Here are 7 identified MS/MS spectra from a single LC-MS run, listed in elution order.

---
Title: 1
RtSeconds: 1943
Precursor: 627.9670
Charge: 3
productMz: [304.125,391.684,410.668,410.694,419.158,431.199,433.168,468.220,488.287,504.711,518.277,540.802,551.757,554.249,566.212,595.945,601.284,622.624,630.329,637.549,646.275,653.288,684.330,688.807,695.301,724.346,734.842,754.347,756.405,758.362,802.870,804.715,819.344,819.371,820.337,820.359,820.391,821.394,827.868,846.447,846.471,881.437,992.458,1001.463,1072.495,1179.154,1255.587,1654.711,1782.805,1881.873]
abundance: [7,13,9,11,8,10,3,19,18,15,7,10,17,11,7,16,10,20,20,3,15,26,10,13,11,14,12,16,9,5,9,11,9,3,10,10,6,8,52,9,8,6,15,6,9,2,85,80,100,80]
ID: VKADYESAQAHFQEMK
Estimated confidence: fairly high
Also possible: none found
PTMs: none | Order not shown by the fragments: A3-D4, E6-Q9, H11-E14, M15-K16
Peak assignments: y6 at 819.37; y11^2+ at 653.29; y12^2+ at 734.84; y14 at 1654.71; y14^2+ at 827.87; y15 at 1782.81; b9 at 992.46; b14^2+ at 802.87; y8-NH3 at 1001.46; y9-NH3 at 1072.50; y14-NH3^2+ at 819.34; parent at 1881.87

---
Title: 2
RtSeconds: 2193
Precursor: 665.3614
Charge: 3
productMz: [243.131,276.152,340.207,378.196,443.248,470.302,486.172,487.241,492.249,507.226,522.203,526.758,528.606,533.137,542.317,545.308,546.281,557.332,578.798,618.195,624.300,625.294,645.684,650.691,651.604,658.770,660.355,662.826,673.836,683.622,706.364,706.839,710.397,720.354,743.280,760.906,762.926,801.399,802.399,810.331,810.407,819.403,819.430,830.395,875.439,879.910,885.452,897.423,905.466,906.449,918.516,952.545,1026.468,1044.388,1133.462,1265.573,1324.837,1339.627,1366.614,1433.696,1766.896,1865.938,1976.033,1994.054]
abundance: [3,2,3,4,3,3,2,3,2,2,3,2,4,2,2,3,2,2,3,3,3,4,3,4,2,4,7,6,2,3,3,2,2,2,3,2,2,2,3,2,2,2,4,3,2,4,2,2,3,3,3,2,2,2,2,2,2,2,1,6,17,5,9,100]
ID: KVEILSPANHSVEVNTEK
Estimated confidence: fairly high
Also possible: none found
PTMs: none | Protein: ATP-dependent Clp protease ATP-binding subunit ClpC (SAMN05444388_105331, A0A1M5PDC3) | Order not shown by the fragments: L5-S6, P7-N9, S11-T16, E17-K18
Peak assignments: y2 at 276.15; y8 at 905.47; y12^2+ at 662.83; y15^2+ at 819.43; y16 at 1766.90; y17 at 1865.94; b4 at 470.30; b9 at 952.55; b10^2+ at 545.31; y7-NH3 at 801.40; y15-H2O^2+ at 810.41; y16-NH3^2+ at 875.44; parent at 1994.05

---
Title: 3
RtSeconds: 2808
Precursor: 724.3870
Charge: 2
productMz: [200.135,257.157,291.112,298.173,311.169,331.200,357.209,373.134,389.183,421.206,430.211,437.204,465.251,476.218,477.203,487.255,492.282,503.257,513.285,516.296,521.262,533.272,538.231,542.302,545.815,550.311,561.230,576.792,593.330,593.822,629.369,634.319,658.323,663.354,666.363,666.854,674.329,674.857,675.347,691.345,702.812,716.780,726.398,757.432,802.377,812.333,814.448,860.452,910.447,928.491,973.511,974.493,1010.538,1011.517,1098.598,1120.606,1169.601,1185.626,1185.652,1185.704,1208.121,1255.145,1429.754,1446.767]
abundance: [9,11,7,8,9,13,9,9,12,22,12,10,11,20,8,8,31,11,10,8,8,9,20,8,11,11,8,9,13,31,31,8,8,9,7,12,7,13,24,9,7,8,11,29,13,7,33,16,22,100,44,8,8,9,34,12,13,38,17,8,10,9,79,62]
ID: VYSGINGQLNNIR
Estimated confidence: high
Also possible: none found
PTMs: none | Protein: Uncharacterized protein (SAMN05444388_102208, A0A1M5IQ77) | Order not shown by the fragments: G4-I5, N10-R13
Peak assignments: y4 at 516.30; y5 at 629.37; y6 at 757.43; y7 at 814.45; y8 at 928.49; y10 at 1098.60; y11 at 1185.63; y11^2+ at 593.33; y12^2+ at 674.86; b6 at 634.32; b7 at 691.35; b4-H2O at 389.18; b8-NH3 at 802.38; int. YSGI at 421.21

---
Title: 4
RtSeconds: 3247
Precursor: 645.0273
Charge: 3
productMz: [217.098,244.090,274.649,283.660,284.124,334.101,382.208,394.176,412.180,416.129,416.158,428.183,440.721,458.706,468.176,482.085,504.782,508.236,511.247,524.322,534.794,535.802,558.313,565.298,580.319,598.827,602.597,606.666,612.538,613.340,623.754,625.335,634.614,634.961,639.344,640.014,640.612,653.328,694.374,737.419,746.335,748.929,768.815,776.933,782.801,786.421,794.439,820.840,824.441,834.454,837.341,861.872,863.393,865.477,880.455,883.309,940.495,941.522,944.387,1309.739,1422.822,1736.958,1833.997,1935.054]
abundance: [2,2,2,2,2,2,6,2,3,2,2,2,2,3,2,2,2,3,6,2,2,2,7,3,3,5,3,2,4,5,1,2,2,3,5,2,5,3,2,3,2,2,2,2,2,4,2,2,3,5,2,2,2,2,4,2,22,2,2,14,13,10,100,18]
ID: VPANEIIGAKPGEVFVHR
Estimated confidence: high
Also possible: none found
PTMs: none | Order not shown by the fragments: A3-N4, P11-G12, E13-V14, F15-R18
Peak assignments: y4 at 558.31; y6 at 786.42; y8 at 940.50; y9^2+ at 534.79; y11^2+ at 598.83; y12 at 1309.74; y13 at 1422.82; y16 at 1736.96; y17 at 1834.00; b4 at 382.21; b5 at 511.25; b7 at 737.42; b8 at 794.44; b9 at 865.48; y15-H2O^2+ at 824.44; parent-NH3^3+ at 639.34; int. NE at 244.09; int. PGE at 284.12; int. PANE at 412.18

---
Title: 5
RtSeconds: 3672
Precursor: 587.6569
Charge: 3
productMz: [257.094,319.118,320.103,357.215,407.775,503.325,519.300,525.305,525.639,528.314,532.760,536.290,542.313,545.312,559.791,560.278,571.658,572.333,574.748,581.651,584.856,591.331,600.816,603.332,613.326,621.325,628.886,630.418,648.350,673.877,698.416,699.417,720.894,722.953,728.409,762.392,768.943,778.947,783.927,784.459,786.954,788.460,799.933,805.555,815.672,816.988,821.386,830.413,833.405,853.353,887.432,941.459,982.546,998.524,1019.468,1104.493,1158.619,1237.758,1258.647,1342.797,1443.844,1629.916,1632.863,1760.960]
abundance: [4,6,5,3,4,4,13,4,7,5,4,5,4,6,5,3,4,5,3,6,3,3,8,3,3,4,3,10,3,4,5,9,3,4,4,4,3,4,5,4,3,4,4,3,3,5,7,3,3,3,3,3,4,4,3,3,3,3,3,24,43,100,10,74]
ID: MGETSGRLDAIKEILK
Estimated confidence: fairly high
Also possible: none found
PTMs: none | Order not shown by the fragments: S5-D9, A10-I11, K12-K16
Peak assignments: y5 at 630.42; y7^2+ at 407.78; y12 at 1342.80; y13 at 1443.84; y14^2+ at 786.95; y15 at 1629.92; y11-H2O at 1237.76; b12-H2O^2+ at 621.33; parent-H2O^3+ at 581.65; parent at 1760.96

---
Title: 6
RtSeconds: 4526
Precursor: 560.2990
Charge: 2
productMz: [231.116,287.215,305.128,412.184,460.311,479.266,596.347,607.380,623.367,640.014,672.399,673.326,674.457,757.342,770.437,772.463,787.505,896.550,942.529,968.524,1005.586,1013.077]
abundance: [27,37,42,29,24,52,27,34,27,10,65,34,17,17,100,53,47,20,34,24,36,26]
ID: AFMYFTLVK
Estimated confidence: fairly high
Also possible: none found
PTMs: none | Order not shown by the fragments: A1-M3, T6-K9
Peak assignments: y4 at 460.31; y5 at 607.38; y6 at 770.44; int. YFT at 412.18

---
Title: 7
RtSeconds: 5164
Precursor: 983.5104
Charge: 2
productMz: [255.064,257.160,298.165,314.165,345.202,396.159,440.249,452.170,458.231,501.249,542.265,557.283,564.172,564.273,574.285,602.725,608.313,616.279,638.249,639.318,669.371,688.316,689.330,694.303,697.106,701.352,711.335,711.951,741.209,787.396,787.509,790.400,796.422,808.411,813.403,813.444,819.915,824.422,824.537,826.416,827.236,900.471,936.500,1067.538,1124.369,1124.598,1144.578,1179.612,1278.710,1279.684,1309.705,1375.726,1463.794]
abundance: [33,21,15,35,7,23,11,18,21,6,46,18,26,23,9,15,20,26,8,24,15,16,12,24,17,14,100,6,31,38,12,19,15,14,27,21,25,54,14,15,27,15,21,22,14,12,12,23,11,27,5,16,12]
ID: [Gln->pyro-Glu]-QAAITNEILEIVGGAEALNG
Estimated confidence: fairly high
Also possible: none found
PTMs: cyclisation to pyroglutamate on the N-terminus | Protein: ATP synthase gamma chain (atpG, A5FL19) | Order not shown by the fragments: Q1-E7, L9-E10, E16-G20
Peak assignments: y6 at 574.29; y8 at 688.32; y9 at 787.40; y10 at 900.47; b7 at 711.34; b8 at 824.42; b11 at 1179.61; b12 at 1278.71; b15 at 1463.79; y12-H2O at 1124.60; b6-H2O at 564.27; b7-NH3 at 694.30; b14-NH3 at 1375.73; a8 at 796.42

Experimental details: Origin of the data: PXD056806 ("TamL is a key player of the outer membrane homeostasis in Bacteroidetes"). The sample comes from Flavobacterium johnsoniae. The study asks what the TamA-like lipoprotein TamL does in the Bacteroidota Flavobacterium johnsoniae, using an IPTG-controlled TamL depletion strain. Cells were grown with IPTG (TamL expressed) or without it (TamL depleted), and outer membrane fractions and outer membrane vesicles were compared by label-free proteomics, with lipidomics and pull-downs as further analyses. Conditions of this sample: medium: CYE medium. The proteins underwent trypsin digestion. Source instrument: timsTOF Pro.